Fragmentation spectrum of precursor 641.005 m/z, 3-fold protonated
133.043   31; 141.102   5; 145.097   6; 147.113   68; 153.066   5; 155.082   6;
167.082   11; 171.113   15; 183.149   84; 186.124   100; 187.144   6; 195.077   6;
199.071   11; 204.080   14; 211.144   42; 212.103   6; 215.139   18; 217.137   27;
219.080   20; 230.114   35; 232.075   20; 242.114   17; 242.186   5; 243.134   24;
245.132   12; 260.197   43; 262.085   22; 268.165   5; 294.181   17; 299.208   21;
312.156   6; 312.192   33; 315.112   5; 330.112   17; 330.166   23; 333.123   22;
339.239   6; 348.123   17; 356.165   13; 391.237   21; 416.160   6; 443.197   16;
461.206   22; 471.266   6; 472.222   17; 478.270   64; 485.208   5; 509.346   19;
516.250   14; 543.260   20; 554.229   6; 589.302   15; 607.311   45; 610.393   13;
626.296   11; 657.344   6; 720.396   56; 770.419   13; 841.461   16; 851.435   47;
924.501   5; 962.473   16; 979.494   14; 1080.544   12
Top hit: IGKPITC[+57.0215]ATQMLESMIK [firm]
Theoretical neutral mass: 1919.9883 Da
Cleavages seen: 14 of 16
Order not shown by the fragments: I1-G2, P4-I5
Matched peaks:
133.043,C(cam) immonium
141.102,b3-H2O 2+
147.113,y1
171.113,b2
242.186,y2-H2O
260.197,y2
294.181,int PIT-H2O
299.208,b3
312.156,int LES-H2O
312.192,int PIT
315.112,int TC[+57.0215]A-H2O
330.112,int ESM-H2O
330.166,int LES
333.123,int TC[+57.0215]A
339.239,int KPI
348.123,int ESM
391.237,y3
461.206,int MLES
472.222,int PITC[+57.0215]
478.270,y4
509.346,b5
543.260,int PITC[+57.0215]A
589.302,y5-H2O
607.311,y5
610.393,b6
720.396,y6
770.419,b7
841.461,b8
851.435,y7
924.501,b9-H2O
962.473,y8-NH3
979.494,y8
1080.544,y9

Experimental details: Conditions of this sample: organism: Vibrio anguillarum. The protease here was trypsin. Instrument: Q Exactive; fragmentation: HCD.